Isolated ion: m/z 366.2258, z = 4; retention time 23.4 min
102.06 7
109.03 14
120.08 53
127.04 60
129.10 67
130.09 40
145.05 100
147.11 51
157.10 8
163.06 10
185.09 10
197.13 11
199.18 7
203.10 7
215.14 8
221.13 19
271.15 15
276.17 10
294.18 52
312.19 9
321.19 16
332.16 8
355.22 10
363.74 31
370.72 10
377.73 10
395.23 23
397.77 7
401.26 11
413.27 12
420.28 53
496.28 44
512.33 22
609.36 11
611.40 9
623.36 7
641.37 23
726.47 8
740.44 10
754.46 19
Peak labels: 147.11 = y1, 294.18 = y2, 395.23 = y3, 496.28 = y4, 609.36 = y5, 157.10 = b2, 611.40 = b6, 740.44 = b7, 370.72 = b7(2+), 130.09 = y1-NH3, 276.17 = y2-H2O, 129.10 = a2, 185.09 = internal-TT-H2O, 197.13 = internal-IT-H2O, 203.10 = internal-TT, 215.14 = internal-IT, 271.15 = internal-GGR, 102.06 = immonium E, 120.08 = immonium F
Top candidate: VGGRLKEIITTFK
Confidence: 99%
Modified residues: none
Chemical formula: C67H116N18O18
Theoretical neutral mass: 1460.8715 Da
From protein: ATP synthase subunit alpha (atpA, A0A0K2G725)
Position in protein: 485-497
Protein's organism: Nitrospira moscoviensis
Order not shown by the fragments: V1-G2, G3-K6

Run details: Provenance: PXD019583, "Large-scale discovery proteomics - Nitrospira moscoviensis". The origin of the sample is Nitrospira moscoviensis. Sample conditions: strain: M-1; genome: NZ_CP011801.1; material: cells; medium: NOB mineral salts medium with nitrite; setting: membrane bioreactor, steady state; extract: membrane protein fraction (DDM solubilised). The peptides come from proteins digested with trypsin. Spectra were acquired on Q Exactive.